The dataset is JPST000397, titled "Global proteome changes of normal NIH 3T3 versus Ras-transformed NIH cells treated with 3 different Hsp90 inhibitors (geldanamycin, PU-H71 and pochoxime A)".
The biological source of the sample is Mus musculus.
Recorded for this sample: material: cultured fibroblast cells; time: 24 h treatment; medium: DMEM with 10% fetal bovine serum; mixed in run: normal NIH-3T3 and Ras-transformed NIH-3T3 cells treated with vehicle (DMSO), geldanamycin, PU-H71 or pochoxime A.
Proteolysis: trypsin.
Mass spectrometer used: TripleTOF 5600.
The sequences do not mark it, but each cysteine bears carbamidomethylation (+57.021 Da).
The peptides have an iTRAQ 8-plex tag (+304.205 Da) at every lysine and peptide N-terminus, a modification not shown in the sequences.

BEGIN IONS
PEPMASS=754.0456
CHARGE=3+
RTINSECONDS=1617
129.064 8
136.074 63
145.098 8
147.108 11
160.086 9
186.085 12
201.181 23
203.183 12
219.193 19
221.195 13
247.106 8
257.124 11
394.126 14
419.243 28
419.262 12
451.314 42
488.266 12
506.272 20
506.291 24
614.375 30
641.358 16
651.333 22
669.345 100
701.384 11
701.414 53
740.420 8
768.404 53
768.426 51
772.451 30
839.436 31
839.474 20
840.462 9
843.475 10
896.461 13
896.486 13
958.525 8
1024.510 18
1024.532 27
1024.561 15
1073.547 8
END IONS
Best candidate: NSYVAGQYDDAASYK, secure
Theoretical neutral mass: 2259.1269 Da | Bonds covered: 13 of 14 | Protein match: Glucose-6-phosphate 1-dehydrogenase X (G6pdx, Q00612) | Location: 105-119 | Organism: Mus musculus | Residues whose order the peaks leave open: A5-G6
Fragment ions: 669.35 b3; 136.07 immonium Y; 701.41 y3; 768.43 b4; 451.31 y1; 772.45 y4; 614.38 y2; 1024.53 b7; 506.29 b2; 651.33 b3-H2O; 641.36 a3; 394.13 internal YDD; 896.49 b6; 419.26 b1; 257.12 internal AGQ; 843.48 y5; 129.06 internal AG; 958.53 y6; 740.42 a4; 1073.55 y7